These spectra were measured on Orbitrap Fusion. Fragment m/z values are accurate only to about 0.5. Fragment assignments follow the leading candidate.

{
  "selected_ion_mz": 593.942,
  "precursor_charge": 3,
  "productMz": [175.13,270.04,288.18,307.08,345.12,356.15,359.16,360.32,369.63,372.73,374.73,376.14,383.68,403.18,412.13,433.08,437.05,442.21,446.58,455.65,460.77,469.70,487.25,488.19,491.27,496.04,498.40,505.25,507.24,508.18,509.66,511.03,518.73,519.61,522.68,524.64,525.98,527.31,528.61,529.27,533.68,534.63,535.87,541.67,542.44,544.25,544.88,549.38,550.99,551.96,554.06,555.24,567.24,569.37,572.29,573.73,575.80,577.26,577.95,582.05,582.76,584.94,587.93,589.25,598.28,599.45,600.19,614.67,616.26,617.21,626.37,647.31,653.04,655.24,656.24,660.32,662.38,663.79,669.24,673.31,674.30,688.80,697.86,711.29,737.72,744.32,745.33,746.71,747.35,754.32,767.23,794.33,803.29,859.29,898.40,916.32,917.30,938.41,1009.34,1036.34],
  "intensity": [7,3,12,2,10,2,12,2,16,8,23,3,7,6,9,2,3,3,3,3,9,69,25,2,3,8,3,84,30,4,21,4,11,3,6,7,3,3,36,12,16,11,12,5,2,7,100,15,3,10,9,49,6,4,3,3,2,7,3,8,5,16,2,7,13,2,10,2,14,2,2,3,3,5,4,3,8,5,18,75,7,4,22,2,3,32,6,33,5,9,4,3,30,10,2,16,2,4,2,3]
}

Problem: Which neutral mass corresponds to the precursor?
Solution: Applying (m/z − 1.00728) × 3 yields 1778.804 Da.

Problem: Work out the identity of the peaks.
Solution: 175.13 y1, 288.18 y2, 359.16 y3, 487.25 y4, 616.26 y5, 673.31 y6, 744.32 y7, 372.73 y7(2+), 859.29 y8, 916.32 y9, 507.24 y10(2+), 345.12 b1, 442.21 b2, 529.27 b3, 600.19 b4, 767.23 b5, 1036.34 b8, 518.73 b8(2+), 554.06 b9(2+), 746.71 b13(2+), 803.29 b14(2+), 655.24 y6-H2O, 541.67 y11-H3PO4(2+), 577.26 y12-H3PO4(2+), 412.13 b7-H3PO4(2+), 938.41 b8-H3PO4, 469.70 b8-H3PO4(2+), 509.66 b8-H2O(2+), 1009.34 b9-H3PO4, 505.25 b9-H3PO4(2+), 533.68 b10-H3PO4(2+), 662.38 b12-H3PO4(2+), 697.86 b13-H3PO4(2+), 754.32 b14-H3PO4(2+), 598.28 y5-H2O or b11-H3PO4(2+), 669.24 b5-H3PO4 or y14-H3PO4(2+), 360.32 y3 iso1, 488.19 y4 iso1, 674.30 y6 iso1, 745.33 y7 iso1, 917.30 y9 iso1

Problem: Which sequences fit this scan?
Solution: (+229.16)-DPSAS(+79.97)PGDAGEQAIR
Confidence in the match: 99%

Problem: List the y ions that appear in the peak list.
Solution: y1, y2, y3, y4, y5, y6, y7, y8, y9 and y10.

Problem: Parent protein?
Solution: Vinculin (VCL, P18206), residues 286 to 300.

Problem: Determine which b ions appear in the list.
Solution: b1, b2, b3, b4, b5, b8, b9, b13 and b14.